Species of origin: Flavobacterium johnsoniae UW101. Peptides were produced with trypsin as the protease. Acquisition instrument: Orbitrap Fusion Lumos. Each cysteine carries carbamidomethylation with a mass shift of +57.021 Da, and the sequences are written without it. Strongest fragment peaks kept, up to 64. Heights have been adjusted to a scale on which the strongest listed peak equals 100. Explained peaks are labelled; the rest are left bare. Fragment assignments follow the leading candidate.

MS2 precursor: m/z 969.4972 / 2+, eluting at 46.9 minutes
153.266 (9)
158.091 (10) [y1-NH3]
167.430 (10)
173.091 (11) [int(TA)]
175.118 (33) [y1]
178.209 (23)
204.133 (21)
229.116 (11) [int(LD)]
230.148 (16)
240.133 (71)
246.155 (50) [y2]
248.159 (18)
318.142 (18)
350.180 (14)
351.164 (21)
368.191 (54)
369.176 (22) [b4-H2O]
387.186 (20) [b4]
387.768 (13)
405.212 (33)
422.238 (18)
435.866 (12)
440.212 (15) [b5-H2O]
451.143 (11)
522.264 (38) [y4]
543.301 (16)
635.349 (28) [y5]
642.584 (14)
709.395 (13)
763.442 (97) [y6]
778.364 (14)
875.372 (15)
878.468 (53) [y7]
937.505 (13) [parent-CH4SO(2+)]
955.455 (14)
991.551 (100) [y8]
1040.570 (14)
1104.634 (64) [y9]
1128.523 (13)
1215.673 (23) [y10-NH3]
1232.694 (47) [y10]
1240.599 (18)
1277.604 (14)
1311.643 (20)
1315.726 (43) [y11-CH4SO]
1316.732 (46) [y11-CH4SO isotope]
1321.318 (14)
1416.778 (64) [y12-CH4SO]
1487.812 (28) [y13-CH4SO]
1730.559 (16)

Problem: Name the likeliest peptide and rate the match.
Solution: DGITATM[Oxidation]QILDKIFEAR
Confidence: firm, 98%

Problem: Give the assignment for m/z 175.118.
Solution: The peak at m/z 175.118 is y1: the last residue (R), charge 1+.

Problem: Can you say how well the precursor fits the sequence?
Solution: That is an error of -6.7 ppm, since the calculated m/z is 969.5037.

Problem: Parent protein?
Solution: Activator of Hsp90 ATPase 1 family protein (Fjoh_2148, A5FHZ2), residues 149 to 165.

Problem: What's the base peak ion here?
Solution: m/z 991.551: y8, the last 8 residues (LDKIFEAR), charge 1+.